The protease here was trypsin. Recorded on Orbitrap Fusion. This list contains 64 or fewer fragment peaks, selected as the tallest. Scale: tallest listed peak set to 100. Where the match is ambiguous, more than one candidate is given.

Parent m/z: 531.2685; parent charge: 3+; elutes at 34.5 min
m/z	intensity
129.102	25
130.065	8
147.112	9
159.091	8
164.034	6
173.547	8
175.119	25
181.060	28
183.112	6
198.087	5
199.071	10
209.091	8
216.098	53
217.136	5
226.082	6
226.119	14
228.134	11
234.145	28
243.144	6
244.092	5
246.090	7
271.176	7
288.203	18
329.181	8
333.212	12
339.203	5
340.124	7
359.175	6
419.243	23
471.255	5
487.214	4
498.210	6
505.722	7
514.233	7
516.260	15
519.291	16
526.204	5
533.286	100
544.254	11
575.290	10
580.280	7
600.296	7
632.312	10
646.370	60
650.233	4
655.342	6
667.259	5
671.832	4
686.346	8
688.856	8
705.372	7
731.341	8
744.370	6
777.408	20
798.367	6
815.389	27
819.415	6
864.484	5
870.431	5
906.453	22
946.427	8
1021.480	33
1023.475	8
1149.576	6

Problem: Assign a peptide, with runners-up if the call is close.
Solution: SQLNKDEMLNMIR (confidence 99%)

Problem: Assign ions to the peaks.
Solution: 175.119 y1, 288.203 y2, 419.243 y3, 533.286 y4, 646.370 y5, 777.408 y6, 906.453 y7, 1021.480 y8, 1149.576 y9, 575.290 y9^2, 632.312 y10^2, 688.856 y11^2, 216.098 b2, 329.181 b3, 686.346 b6, 815.389 b7, 946.427 b8, 271.176 y2-17, 516.260 y4-17, 744.370 y12-17^2, 198.087 b2-18, 199.071 b2-17, 798.367 b7-17, 228.134 int LN, 243.144 int NK, 246.090 int NM, 359.175 int MLN, 471.255 int LNKD, 487.214 int NKDE

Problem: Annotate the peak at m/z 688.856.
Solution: m/z 688.856: y11^2, the last 11 residues (LNKDEMLNMIR), charge 2+.

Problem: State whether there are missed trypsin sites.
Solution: Number missed: 1, directly after K5.

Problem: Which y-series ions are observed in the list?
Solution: y1, y2, y3, y4, y5, y6, y7, y8, y9, y10 and y11.